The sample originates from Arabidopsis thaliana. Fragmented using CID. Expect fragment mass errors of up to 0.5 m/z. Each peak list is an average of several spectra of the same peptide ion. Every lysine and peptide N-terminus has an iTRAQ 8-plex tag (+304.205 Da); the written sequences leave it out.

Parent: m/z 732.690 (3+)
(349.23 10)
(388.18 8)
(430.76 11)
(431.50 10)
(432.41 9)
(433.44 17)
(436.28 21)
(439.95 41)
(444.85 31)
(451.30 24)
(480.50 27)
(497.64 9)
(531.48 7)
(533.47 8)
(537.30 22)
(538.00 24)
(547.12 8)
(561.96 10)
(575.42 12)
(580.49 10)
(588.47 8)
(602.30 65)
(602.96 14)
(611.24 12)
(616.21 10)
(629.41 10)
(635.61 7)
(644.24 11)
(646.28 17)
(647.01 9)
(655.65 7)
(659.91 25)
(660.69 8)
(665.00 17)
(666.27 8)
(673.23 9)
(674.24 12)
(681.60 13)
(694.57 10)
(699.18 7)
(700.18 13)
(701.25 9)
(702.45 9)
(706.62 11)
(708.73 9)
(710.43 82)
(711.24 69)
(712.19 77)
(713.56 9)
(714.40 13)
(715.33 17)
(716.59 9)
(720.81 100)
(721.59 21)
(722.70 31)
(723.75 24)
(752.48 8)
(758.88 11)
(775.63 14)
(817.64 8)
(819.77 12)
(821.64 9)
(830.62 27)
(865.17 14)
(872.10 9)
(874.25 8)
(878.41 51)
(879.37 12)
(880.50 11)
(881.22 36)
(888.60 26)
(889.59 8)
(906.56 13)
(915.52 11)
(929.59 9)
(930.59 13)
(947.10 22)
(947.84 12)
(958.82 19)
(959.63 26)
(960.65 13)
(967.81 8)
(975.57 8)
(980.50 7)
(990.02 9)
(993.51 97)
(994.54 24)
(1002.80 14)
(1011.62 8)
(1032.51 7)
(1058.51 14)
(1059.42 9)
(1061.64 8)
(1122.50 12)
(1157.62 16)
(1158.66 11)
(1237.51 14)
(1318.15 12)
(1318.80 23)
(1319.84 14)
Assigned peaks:
| m/z | ion |
|---|---|
| 349.23 | y3 +SSR |
| 436.28 | y4 +S |
| 537.30 | y5 +T |
| 666.27 | y6 +E |
| 878.41 | y8 +PD |
| 439.95 | y8^2 |
| 993.51 | y9 +D |
| 1122.50 | y10 +E |
| 561.96 | y10^2 |
| 1237.51 | y11 +D |
| 575.42 | b3 +QAA |
| 888.60 | b6 +SLL |
| 444.85 | b6^2 |
| 959.63 | b7 +A |
| 602.30 | b9^2 +DE |
| 1318.80 | b10 +D |
| 659.91 | b10^2 |
| 830.62 | b13^2 +PDE |
| 881.22 | b14^2 +T |
| 1011.62 | b17^2 +SSS |
| 821.64 | b13-H2O^2 |
| 879.37 | y8 M+1 |
| 889.59 | b6 M+1 |
| 960.65 | b7 M+1 |
| 994.54 | y9 M+1 |
| 1319.84 | b10 M+1 |
Putative peptide: QAASLLADEDPDETSSSR
Confidence: 0.99
Chemical formula: C82[13C]7H146N25[15N]O38
Theoretical neutral mass: 2195.0497 Da
Share of listed intensity explained: 35%
From protein: Dynamin-2B (DRP2B, Q9LQ55)
Residues: 16-33